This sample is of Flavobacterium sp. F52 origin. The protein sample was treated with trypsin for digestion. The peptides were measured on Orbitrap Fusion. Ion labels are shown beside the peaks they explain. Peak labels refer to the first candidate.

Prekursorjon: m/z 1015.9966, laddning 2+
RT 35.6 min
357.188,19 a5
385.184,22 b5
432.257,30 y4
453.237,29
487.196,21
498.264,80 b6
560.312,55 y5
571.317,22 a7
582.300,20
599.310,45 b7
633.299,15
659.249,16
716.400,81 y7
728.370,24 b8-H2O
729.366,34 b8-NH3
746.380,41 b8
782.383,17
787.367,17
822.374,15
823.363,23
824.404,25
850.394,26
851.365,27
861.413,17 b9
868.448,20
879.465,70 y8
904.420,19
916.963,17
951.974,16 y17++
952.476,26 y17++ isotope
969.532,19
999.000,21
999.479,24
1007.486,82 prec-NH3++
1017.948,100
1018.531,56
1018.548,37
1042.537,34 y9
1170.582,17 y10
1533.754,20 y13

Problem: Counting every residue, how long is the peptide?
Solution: The peptide has 19 residues.

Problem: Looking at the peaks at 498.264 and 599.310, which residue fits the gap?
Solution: They sit 101.046 apart, and that matches threonine (T) (residue mass 101.048).

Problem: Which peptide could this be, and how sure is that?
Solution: GAAGQITFDQYYGVQSVAR
Confidence: 99%